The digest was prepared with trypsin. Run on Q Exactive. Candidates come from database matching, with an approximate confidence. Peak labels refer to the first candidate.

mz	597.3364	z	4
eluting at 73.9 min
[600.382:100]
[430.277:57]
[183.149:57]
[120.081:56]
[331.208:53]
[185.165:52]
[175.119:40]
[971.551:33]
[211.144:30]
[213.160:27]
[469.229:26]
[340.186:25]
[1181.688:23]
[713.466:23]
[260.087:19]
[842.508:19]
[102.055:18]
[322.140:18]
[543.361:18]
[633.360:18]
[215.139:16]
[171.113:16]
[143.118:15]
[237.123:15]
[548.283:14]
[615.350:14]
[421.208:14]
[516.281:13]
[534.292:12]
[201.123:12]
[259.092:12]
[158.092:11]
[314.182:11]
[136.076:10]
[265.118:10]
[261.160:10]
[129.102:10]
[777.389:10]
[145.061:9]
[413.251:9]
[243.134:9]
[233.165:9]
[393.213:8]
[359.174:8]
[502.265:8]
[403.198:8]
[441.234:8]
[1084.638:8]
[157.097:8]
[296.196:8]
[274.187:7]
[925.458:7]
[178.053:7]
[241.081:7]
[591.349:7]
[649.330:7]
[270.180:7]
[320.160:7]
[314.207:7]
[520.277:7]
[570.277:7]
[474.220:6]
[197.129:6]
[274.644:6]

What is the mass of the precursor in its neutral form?
The m/z less the proton mass (1.00728), all multiplied by 4, is 2385.316 Da.

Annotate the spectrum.
ion	m/z
y_1	175.119
y_2	274.187
y_3	331.208
y_4	430.277
y_5	543.361
y_6	600.382
y_7	713.466
y_8	842.508
y_9	971.551
y_10	1084.638
y_11	1181.688
y_11^2	591.349
b_2	213.160
b_3	314.207
b_5	534.292
b_6	633.360
y_1-NH3	158.092
y_3-NH3	314.182
y_4-NH3	413.251
b_3-H2O	296.196
b_5-H2O	516.281
b_6-H2O	615.350
a_2	185.165
internal GV-CO	129.102
internal IG-CO	143.118
internal SG	145.061
internal GV	157.097
internal IG	171.113
internal PI-CO	183.149
internal IT-H2O	197.129
internal VT	201.123
internal PI	211.144
internal IT	215.139
internal TY-CO	237.123
internal EE-H2O	241.081
internal IE	243.134
internal EE	259.092
internal SGD	260.087
internal TY	265.118
internal GIV	270.180
internal YGV	320.160
internal TYG	322.140
internal PIE	340.186
internal VTYG	421.208
internal TPIE	441.234
internal PIEE	469.229
Imm-E	102.055
Imm-Y	136.076

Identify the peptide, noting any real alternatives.
LVTYGVVSGDITPIEEIGIVGVR
Reliability: 99%

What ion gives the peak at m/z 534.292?
The peak at m/z 534.292 is b_5: the first 5 residues (LVTYG), charge 1+.